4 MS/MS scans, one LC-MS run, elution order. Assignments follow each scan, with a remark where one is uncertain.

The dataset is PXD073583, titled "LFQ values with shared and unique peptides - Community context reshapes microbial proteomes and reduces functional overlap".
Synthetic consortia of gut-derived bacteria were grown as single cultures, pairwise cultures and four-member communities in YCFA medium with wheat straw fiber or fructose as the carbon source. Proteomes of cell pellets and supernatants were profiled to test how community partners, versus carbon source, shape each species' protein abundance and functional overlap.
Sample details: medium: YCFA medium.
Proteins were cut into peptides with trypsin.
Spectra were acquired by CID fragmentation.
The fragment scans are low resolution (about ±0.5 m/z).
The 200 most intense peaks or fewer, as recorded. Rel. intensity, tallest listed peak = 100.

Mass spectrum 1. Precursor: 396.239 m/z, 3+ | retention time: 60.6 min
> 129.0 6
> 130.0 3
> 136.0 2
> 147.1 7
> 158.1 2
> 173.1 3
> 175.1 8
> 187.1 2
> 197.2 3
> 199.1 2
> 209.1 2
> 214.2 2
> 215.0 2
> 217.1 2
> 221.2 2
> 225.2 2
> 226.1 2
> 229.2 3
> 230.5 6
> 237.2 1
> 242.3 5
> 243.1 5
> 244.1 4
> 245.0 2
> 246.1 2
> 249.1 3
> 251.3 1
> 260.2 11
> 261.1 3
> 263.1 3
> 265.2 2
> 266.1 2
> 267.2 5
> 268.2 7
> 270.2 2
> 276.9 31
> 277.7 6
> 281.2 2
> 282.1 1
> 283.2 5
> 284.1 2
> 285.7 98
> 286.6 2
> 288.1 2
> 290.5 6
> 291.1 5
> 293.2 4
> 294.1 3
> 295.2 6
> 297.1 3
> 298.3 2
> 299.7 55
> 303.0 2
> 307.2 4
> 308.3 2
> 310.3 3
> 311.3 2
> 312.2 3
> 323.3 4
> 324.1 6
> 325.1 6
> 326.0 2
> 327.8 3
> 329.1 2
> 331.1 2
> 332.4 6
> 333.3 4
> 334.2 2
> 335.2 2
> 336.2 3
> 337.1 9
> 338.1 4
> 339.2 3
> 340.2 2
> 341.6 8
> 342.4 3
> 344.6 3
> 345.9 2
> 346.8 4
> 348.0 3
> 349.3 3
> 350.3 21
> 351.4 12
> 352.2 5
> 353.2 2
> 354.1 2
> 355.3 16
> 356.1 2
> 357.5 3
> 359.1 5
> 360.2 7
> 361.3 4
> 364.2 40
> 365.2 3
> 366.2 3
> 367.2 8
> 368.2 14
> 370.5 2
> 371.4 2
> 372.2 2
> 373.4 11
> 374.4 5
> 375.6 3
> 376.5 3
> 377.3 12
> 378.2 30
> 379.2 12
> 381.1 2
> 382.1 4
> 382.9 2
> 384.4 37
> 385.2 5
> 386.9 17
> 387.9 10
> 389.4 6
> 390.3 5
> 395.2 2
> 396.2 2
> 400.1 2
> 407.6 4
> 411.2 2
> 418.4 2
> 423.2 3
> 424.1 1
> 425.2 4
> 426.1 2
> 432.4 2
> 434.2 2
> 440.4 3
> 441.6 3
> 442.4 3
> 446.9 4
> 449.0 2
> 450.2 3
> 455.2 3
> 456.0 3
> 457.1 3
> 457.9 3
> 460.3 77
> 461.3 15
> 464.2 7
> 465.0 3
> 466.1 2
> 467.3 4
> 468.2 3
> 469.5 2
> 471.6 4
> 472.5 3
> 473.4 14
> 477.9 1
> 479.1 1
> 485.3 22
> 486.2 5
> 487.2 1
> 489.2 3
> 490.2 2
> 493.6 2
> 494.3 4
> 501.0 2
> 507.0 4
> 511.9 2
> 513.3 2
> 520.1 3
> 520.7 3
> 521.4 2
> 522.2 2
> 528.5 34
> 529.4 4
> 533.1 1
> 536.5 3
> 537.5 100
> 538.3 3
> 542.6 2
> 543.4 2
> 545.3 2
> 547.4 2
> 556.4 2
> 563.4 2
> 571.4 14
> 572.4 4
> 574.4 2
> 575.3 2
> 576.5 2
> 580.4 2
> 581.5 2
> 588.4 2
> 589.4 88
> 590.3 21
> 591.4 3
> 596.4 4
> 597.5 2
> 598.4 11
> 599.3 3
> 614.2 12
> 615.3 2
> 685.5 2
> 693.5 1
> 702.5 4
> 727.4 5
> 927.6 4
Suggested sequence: LNEKIDTLIK
Confidence in the match: 0.85
Labelled peaks: 147.1 (y1), 260.2 (y2), 299.7 (b5^2), 355.3 (y3-H2O), 373.4 (y3), 485.3 (b4), 486.2 (b4+i), 528.5 (y9-H2O^2), 537.5 (y9^2), 571.4 (y5-H2O), 572.4 (y5-H2O+i), 589.4 (y5), 590.3 (y5+i), 598.4 (b5), 599.3 (b5+i), 927.6 (b8)

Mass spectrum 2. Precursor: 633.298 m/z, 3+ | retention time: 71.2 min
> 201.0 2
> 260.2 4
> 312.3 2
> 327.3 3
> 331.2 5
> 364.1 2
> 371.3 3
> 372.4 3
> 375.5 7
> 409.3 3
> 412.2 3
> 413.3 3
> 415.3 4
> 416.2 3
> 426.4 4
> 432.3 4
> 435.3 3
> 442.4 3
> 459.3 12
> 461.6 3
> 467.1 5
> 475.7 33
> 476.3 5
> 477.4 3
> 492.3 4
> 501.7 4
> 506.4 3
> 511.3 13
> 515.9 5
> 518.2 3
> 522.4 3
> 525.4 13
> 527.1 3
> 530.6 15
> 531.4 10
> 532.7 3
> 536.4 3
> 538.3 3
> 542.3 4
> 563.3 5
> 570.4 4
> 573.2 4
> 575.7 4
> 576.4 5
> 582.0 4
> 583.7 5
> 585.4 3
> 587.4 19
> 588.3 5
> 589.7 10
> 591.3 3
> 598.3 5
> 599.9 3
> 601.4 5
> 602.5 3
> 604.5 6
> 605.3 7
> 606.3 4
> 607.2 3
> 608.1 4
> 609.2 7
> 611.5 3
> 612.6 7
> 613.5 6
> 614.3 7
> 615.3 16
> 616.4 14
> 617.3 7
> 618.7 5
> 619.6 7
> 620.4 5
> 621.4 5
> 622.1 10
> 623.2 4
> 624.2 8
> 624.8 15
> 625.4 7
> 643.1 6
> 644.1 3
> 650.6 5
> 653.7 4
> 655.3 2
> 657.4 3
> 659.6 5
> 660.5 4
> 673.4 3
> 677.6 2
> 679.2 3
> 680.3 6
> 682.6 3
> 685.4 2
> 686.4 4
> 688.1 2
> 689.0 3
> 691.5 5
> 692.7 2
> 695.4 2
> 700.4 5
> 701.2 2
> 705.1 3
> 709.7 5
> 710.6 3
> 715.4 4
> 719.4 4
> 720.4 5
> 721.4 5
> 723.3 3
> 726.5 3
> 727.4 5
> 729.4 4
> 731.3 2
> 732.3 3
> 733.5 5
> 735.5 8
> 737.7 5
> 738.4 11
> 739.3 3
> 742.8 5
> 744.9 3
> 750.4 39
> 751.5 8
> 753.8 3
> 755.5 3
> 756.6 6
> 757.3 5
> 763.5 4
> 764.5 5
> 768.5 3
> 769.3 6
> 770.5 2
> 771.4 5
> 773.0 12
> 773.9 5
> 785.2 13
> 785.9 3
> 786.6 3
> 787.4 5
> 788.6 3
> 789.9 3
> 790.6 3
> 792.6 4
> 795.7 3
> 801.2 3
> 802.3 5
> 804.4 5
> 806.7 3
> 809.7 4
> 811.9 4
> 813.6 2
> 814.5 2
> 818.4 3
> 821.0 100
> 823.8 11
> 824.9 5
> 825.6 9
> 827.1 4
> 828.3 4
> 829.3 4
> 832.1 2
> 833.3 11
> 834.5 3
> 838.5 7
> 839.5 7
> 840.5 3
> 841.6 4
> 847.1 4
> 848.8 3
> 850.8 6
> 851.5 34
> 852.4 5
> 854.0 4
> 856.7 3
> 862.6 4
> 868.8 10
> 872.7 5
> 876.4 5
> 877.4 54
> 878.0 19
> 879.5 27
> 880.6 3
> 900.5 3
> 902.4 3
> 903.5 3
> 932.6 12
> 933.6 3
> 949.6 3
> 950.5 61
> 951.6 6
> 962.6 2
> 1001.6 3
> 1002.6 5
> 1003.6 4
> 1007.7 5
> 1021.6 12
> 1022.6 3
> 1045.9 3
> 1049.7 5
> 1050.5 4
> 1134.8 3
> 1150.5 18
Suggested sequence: unknown

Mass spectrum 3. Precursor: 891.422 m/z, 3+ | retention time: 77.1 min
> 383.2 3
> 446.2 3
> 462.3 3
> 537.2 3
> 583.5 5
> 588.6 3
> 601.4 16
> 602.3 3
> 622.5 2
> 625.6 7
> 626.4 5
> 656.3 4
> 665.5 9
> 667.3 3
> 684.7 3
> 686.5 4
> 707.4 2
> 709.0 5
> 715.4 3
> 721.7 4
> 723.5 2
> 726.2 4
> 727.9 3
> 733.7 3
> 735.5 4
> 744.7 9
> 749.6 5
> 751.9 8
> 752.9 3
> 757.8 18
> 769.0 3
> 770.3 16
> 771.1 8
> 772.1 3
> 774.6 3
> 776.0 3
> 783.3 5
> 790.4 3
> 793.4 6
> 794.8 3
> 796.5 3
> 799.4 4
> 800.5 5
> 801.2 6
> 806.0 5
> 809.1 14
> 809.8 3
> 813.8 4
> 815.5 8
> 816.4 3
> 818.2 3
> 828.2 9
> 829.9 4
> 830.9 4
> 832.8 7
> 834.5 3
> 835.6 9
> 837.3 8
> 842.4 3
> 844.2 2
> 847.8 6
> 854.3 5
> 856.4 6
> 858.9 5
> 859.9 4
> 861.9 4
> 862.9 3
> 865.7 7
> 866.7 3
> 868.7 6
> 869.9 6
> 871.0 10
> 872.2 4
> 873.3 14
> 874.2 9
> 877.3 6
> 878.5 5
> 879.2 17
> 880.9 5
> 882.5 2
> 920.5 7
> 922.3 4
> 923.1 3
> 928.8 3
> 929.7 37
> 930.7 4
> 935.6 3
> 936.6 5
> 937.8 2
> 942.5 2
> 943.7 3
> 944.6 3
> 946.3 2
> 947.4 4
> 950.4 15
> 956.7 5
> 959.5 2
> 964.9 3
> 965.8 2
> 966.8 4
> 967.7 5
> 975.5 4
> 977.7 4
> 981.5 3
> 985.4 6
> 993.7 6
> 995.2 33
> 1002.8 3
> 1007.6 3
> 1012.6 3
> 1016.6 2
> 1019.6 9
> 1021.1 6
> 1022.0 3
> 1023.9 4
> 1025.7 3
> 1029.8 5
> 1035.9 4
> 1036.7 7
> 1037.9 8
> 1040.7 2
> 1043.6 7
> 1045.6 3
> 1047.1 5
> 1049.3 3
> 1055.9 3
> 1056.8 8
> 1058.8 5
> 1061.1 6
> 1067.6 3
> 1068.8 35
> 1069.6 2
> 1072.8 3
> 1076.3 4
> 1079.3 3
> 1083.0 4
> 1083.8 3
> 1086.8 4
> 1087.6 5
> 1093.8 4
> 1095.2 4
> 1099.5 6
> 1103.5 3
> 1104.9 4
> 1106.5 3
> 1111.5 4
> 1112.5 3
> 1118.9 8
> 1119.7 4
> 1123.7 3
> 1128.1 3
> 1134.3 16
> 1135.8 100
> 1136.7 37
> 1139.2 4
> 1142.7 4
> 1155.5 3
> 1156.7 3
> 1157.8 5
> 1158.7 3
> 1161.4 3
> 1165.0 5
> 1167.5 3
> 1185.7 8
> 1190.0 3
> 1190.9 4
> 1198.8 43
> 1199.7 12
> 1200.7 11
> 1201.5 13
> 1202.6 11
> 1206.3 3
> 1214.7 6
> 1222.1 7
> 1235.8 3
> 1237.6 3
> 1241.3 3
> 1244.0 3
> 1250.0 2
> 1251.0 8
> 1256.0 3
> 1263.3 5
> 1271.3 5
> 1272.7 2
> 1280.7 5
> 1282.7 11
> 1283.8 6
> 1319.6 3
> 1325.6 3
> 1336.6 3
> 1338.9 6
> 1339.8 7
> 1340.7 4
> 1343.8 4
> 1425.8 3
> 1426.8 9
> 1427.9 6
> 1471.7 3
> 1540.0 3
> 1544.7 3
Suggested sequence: LYEMFMGALEASKPWSDQGVEGAR
Confidence in the match: 0.95
Labelled peaks: 537.2 (b4), 601.4 (y11^2 or y17^3), 665.5 (y12^2), 744.7 (y14^2), 809.1 (y15^2), 929.7 (y18^2), 995.2 (y19^2), 1068.8 (y20^2), 1134.3 (y21^2), 1185.7 (b21^2 or b10), 1198.8 (y22^2), 1201.5 (y11), 1202.6 (y11+i), 1471.7 (b13)

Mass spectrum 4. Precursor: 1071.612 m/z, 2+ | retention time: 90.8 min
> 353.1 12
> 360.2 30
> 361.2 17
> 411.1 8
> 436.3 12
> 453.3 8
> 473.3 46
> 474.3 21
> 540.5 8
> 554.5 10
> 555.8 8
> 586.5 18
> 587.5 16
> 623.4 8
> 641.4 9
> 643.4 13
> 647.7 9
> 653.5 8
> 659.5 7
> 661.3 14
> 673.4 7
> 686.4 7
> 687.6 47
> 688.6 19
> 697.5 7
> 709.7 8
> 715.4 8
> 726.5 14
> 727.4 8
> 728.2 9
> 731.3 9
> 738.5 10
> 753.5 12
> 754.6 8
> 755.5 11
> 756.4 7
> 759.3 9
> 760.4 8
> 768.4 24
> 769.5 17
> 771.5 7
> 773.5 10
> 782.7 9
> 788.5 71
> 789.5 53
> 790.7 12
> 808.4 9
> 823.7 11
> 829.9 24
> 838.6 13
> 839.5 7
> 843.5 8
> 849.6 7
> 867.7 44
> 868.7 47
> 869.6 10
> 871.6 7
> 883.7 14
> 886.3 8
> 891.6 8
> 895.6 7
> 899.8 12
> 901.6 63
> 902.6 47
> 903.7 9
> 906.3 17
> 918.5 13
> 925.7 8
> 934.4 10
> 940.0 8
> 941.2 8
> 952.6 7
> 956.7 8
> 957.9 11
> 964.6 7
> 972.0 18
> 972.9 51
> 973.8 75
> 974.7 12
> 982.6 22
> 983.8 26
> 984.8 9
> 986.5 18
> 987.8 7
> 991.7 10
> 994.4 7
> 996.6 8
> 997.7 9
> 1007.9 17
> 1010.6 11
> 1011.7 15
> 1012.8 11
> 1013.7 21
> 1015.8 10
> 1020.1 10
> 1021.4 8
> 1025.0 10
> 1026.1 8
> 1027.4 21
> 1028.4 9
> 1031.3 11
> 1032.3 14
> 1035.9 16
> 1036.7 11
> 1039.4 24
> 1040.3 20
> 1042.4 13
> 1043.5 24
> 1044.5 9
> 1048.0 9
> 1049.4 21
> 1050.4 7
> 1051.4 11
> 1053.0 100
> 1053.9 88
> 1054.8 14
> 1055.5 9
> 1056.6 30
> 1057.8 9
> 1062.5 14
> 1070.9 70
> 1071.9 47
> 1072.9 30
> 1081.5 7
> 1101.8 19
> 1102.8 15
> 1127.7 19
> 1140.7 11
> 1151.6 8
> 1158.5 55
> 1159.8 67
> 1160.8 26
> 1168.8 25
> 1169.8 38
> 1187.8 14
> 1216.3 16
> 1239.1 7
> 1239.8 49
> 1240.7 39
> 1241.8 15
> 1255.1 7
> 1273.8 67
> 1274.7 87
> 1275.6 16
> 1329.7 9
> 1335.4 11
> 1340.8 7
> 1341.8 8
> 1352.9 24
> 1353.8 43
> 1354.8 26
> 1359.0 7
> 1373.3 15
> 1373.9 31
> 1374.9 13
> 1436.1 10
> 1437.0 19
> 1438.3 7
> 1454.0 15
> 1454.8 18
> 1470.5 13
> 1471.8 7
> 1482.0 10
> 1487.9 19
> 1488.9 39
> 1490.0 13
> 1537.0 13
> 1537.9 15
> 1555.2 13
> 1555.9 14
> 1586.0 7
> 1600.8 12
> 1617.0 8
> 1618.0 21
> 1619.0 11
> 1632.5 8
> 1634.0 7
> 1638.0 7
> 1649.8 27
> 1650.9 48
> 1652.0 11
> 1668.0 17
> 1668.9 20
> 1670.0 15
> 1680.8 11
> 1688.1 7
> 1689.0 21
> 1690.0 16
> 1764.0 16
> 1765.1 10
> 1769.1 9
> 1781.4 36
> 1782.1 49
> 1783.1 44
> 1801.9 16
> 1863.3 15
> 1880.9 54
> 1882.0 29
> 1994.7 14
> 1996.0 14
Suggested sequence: no peptide assigned